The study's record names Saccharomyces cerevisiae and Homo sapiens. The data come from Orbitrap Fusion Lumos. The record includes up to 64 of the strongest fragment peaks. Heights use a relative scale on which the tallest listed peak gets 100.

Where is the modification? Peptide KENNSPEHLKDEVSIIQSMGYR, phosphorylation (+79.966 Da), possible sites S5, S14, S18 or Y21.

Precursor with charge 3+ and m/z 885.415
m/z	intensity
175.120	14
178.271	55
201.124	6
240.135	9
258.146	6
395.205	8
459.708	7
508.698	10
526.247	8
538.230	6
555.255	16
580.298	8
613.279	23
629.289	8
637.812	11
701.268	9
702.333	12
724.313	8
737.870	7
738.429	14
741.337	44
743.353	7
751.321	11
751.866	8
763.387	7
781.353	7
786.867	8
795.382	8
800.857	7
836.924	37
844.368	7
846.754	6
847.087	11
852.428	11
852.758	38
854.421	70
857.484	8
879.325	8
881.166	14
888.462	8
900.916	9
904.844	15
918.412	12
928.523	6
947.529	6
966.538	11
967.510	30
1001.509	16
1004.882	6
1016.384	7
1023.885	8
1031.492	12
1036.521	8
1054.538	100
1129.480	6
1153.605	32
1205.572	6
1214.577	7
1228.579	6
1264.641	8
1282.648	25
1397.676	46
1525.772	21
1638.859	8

Compatible with y9+ at 1054.538, y10+ at 1153.605 and y12+ at 1397.676: S5. Not compatible: S14. What is seen for y7+ at 854.421, y9+ at 1054.538 and y12+ at 1397.676 fits S5 and does not fit S18. y7+ at 854.421, y9+ at 1054.538 and y12+ at 1397.676 will fit S5 but will not fit Y21. The modified site is S5, giving KENNS[Phospho]PEHLKDEVSIIQSMGYR.

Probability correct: 0.99
Fragment matches: 175.120 y1+ +R; 395.205 y3+ +GY; 526.247 y4+ +M; 613.279 y5+ +S; 741.337 y6+ +Q; 854.421 y7+ +I; 967.510 y8+ +I; 1054.538 y9+ +S; 1153.605 y10+ +V; 1282.648 y11+ +E; 1397.676 y12+ +D; 1525.772 y13+ +K; 763.387 y13++; 1638.859 y14+ +L; 888.462 y15++ +H; 1001.509 y17++ +PE; 258.146 b2+ +KE; 879.325 b7+; 1016.384 b8+ +H; 508.698 b8++; 1129.480 b9+ +L; 629.289 b10++ +K; 751.321 b12++ +DE; 800.857 b13++ +V; 844.368 b14++ +S; 900.916 b15++ +I; 724.313 y6-NH3+; 1036.521 y9-H2O+; 1264.641 y11-H2O+; 1214.577 y21-H3PO4++; 240.135 b2-H2O+; 555.255 b5-H3PO4+; 781.353 b7-H3PO4+; 918.412 b8-H3PO4+; 459.708 b8-H3PO4++; 1031.492 b9-H3PO4+; 580.298 b10-H3PO4++; 637.812 b11-H3PO4++; 702.333 b12-H3PO4++; 751.866 b13-H3PO4++; 795.382 b14-H3PO4++; 852.758 precursor-H3PO4+++; 201.124 int. SI